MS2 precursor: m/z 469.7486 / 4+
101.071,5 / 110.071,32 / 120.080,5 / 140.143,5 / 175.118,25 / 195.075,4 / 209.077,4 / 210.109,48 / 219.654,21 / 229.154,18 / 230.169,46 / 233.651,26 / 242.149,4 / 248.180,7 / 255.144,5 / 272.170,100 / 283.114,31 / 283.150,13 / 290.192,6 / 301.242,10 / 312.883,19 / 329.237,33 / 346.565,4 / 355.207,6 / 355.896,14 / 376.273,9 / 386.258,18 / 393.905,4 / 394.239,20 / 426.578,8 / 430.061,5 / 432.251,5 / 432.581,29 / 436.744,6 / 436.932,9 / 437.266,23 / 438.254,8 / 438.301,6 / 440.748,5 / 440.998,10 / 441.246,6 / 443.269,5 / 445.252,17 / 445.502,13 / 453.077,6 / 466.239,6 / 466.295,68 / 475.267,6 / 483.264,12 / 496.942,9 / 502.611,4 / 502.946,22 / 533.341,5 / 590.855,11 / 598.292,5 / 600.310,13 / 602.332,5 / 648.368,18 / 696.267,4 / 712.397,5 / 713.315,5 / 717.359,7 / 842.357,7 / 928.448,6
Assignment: [+229.1629]-VHIK[+229.1629]EDDQT[+79.9663]PR [confident, 99%]
Modifications: a TMT 6/10/11-plex tag on the N-terminus, a TMT 6/10/11-plex tag on K4 and phosphorylation on T9 | Molecular formula: C72[13C]8H133N20[15N]2O27P | Theoretical neutral mass: 1874.9657 Da | Protein's organism: Danio rerio | Measured neutral mass: 1874.965 Da
Identified fragments: {"101.071": "Q immonium", "110.071": "H immonium", "175.118": "y1", "230.169": "tag ion", "233.651": "b2++", "255.144": "y2-NH3", "272.170": "y2", "290.192": "b3++", "301.242": "a1", "312.883": "b4+++", "329.237": "b1", "355.207": "y3-H3PO4", "355.896": "b5+++", "394.239": "b6+++", "432.581": "b7+++", "438.301": "a2", "445.252": "precursor-H3PO4++++", "445.502": "precursor-H3PO4++++ 13C", "466.295": "b2", "475.267": "b8+++", "483.264": "y4-H3PO4", "533.341": "b5++", "590.855": "b6++", "598.292": "y5-H3PO4", "600.310": "y8-H3PO4++", "602.332": "internal-K[+229.1629]ED", "648.368": "b7++", "696.267": "y5", "712.397": "b8++", "713.315": "y6-H3PO4", "717.359": "internal-K[+229.1629]EDD", "842.357": "y7-H3PO4"}

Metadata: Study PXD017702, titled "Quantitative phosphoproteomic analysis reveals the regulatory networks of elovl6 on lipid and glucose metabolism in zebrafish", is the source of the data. Sampled organism(s): Danio rerio. Digestion was done with trypsin. Fragmentation was carried out by HCD, with Q Exactive Plus as the instrument.